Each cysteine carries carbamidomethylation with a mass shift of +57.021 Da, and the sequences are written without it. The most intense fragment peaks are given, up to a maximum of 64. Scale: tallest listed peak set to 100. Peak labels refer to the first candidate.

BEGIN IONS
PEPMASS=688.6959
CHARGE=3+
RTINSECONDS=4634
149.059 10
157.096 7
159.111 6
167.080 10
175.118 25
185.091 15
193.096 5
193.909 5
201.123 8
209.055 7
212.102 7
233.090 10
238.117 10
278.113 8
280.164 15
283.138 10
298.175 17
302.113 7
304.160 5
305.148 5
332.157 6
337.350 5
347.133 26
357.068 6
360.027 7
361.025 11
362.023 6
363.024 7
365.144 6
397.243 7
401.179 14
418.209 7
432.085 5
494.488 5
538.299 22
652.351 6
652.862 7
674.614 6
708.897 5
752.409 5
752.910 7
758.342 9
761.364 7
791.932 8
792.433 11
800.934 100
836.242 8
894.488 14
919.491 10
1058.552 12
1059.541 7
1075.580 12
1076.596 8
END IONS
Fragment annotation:
175.12 → y1 +R
1075.58 → y8
538.30 → y8++
652.35 → y10++ +VE
708.90 → y11++ +I
752.41 → y12++ +S
800.93 → y13++ +P
278.11 → b3 +GGY
365.14 → b4 +S
1058.55 → y8-NH3
791.93 → y13-H2O++
347.13 → b4-H2O
157.10 → int(PS-CO)
167.08 → int(PS-H2O)
185.09 → int(PS)
201.12 → int(SI)
280.16 → int(PSI-H2O)
298.18 → int(PSI)
397.24 → int(VPSI)
752.91 → y12++ M+1
792.43 → y13-H2O++ M+1
Interpretation: GGYSVPSIVEPEYLEIRR - probable, 90%
PTMs: none
Molecular formula: C93H146N24O29
Precursor error: -1.4 ppm
Intensity explained: 58%
Cleavages seen: 8 of 17
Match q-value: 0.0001
Protein match: Type 2 DNA topoisomerase 6 subunit A (top6A, A0A0K2GCU4)

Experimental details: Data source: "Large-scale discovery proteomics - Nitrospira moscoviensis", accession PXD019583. Sample source (organism): Nitrospira moscoviensis. Deep discovery proteomics of the nitrite-oxidizing bacterium Nitrospira moscoviensis grown on nitrite in a membrane bioreactor, to confirm expression of a genome-scale metabolic model. A soluble/whole-cell protein digest was split into 8 high pH reversed-phase fractions, and a membrane protein fraction was digested with five protease schemes; each was injected in duplicate. enzyme=trypsin. Instrument = Q Exactive.